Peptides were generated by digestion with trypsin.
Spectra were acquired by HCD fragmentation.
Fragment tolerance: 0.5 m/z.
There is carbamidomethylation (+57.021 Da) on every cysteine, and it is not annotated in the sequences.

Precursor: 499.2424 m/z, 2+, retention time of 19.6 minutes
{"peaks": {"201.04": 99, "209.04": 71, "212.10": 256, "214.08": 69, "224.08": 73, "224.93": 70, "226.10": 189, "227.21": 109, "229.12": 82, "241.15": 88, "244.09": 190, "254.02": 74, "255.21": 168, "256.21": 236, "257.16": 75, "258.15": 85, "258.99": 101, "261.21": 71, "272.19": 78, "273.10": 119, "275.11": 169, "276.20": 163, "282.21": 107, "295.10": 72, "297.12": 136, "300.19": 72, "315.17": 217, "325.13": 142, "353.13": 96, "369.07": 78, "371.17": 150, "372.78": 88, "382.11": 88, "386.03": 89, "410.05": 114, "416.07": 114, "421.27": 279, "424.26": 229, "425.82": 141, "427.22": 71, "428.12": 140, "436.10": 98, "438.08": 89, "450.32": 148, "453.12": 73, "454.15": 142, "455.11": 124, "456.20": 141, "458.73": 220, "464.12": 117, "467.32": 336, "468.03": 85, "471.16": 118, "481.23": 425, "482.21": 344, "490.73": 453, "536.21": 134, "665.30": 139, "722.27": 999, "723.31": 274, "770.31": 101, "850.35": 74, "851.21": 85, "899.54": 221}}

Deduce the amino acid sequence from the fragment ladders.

The precursor is at m/z 499.2424, its charge is 2+, and its neutral mass is 996.470 Da.

The y-ion series, read from the C-terminus, with a start of 19.018 (water plus a proton):
y ion 421.27: +402.25 = unidentified residues
y ion 536.21: +114.94 = D
y ion 665.30: +129.09 = E
y ion 722.27: +56.97 = G
y ion 850.35: +128.08 = K/Q
Last y -> MH+ (whole peptide): 147.13 = a mass that would fit F, or M(+15.99)

The steps fix <gap 147.13>(K/Q)GED<gap 402.25>, where a mass stands for residues that they leave open.

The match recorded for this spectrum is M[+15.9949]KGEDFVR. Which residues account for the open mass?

M[+15.9949] weighs 147.035, for the gap of 147.13.
FVR weighs 402.238, for the gap of 402.25.
Calculated mass 996.470 Da; observed 996.470 Da.

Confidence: 99%
Assigned peaks: 421.27 [y(3) +FVR], 536.21 [y(4) +D], 665.30 [y(5) +E], 722.27 [y(6) +G], 850.35 [y(7) +K], 425.82 [y(7) 2+], 256.21 [y(2)-H2O], 258.15 [b(2)-H2O], 258.99 [b(2)-NH3], 315.17 [b(3)-H2O], 490.73 [parent-H2O 2+], 723.31 [y(6) isotope]